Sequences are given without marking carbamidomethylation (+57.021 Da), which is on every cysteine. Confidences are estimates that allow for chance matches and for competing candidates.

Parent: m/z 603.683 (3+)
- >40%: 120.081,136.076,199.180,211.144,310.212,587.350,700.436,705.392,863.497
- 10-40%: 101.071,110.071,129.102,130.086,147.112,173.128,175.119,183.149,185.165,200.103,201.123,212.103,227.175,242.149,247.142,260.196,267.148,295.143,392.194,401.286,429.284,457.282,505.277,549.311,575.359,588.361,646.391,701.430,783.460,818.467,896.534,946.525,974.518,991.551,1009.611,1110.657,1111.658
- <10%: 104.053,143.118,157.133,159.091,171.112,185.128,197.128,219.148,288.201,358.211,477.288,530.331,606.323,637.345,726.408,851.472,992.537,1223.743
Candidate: KYNVTVIQYIGELLR
Match confidence: 0.99
Other contenders: none
Intensity explained: 36%
Cleavages seen: 11 of 14
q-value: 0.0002
Protein match: Long-chain fatty acid transport protein 2 (SLC27A2, O14975)
Protein positions: 303-317
Residues whose order the peaks leave open: K1-V4
Annotated peaks:
* 175.12 = y1+
* 288.20 = y2+
* 401.29 = y3+
* 530.33 = y4+
* 587.35 = y5+
* 700.44 = y6+
* 863.50 = y7+
* 991.55 = y8+
* 505.28 = b4+
* 606.32 = b5+
* 705.39 = b6+
* 946.53 = b8+
* 101.07 = Imm-Q
* 136.08 = Imm-Y

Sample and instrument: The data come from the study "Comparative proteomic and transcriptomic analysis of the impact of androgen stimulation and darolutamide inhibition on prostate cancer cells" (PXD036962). Source organism: Homo sapiens. Conditions of this sample: strain: VCaP; material: prostate cancer cell line. Peptides were generated by digestion with trypsin. Fragmentation was carried out by HCD, with Q Exactive Plus as the instrument.